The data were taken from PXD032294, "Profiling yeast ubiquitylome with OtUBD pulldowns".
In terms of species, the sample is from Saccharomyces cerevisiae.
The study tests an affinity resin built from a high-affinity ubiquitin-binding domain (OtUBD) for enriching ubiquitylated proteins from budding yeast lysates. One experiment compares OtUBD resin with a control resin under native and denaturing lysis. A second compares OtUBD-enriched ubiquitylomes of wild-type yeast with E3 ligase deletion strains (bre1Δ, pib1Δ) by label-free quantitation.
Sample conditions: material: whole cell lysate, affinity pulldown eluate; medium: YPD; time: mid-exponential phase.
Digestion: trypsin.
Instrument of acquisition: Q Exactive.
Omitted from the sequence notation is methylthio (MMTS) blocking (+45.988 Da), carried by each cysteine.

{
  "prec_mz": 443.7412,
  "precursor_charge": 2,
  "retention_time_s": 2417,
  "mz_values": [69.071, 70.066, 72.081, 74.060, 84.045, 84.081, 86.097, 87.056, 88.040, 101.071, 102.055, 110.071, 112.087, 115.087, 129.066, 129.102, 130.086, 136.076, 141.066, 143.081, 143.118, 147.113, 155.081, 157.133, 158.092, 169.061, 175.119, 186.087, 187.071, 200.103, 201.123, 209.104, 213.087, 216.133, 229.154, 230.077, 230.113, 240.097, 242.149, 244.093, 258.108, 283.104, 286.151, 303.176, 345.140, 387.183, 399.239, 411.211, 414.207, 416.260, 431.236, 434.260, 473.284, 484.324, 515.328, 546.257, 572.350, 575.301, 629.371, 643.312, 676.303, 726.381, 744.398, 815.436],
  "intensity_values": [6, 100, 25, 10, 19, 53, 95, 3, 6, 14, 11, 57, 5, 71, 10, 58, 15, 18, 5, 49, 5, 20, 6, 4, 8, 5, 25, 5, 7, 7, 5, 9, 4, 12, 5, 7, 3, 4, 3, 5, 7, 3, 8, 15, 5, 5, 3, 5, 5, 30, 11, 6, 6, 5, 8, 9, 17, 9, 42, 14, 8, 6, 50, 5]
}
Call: AADGGVLQR
Confidence: high
Formula: C36H63N13O13; Calculated monoisotopic mass: 885.4668 Da; Mass error: +1.1 ppm; Intensity explained: 50%; Cleavages seen: 8 of 8; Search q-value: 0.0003
Peak labels: 175.119 [y1] | 303.176 [y2] | 416.260 [y3] | 515.328 [y4] | 572.350 [y5] | 629.371 [y6] | 744.398 [y7] | 815.436 [y8] | 143.081 [b2] | 258.108 [b3] | 158.092 [y1-NH3] | 286.151 [y2-NH3] | 726.381 [y7-H2O] | 240.097 [b3-H2O] | 115.087 [a2] | 230.113 [a3] | 187.071 [int. AD] | 230.077 [int. DGG] | 242.149 [int. LQ] | 244.093 [int. ADG] | 72.081 [Imm-V] | 84.045 [Imm-Q-NH3] | 86.097 [Imm-L/I] | 88.040 [Imm-D] | 101.071 [Imm-Q] | 112.087 [Imm-R-NH3]